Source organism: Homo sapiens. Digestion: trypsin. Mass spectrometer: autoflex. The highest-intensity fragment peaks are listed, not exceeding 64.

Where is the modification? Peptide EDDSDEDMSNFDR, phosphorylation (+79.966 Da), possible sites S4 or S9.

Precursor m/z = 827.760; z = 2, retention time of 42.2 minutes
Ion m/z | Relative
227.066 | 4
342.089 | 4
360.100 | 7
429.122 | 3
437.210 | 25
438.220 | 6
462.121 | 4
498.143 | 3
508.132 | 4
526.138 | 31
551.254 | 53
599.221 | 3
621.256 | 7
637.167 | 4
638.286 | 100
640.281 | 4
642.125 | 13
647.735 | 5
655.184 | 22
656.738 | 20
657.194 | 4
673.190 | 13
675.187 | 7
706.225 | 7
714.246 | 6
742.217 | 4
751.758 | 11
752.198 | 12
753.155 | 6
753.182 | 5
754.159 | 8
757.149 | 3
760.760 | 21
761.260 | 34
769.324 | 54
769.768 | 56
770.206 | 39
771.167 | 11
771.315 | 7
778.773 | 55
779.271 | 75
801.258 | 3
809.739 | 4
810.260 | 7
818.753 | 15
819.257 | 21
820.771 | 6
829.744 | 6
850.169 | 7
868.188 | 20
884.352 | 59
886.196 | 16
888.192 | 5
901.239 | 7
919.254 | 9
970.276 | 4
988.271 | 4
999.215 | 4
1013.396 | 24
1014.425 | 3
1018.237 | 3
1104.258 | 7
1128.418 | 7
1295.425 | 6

The site turns out to be S4: EDDS(+79.97)DEDMSNFDR. Ion(s) y5 at 638.286, y6 at 769.324 and y7 at 884.352: match for S4, no match for S9.

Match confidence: near certain, 99%
Identified fragments: 227.07 b2-18, 342.09 b3-18, 360.10 b3, 429.12 b4-98, 437.21 y3, 551.25 y4, 599.22 y10-98^2, 621.26 y5-17, 638.29 y5, 642.13 b5, 656.74 y11-98^2, 673.19 b6-98, 714.25 y12-98^2, 753.16 b6-18, 769.32 y6, 771.17 b6, 778.77 p-98^2, 779.27 p-98^2 iso1, 818.75 p-18^2, 819.26 p-18^2 iso1, 868.19 b7-18, 884.35 y7, 886.20 b7, 919.25 b8-98, 999.22 b8-18, 1013.40 y8, 1104.26 b9, 1128.42 y9, 1295.43 y10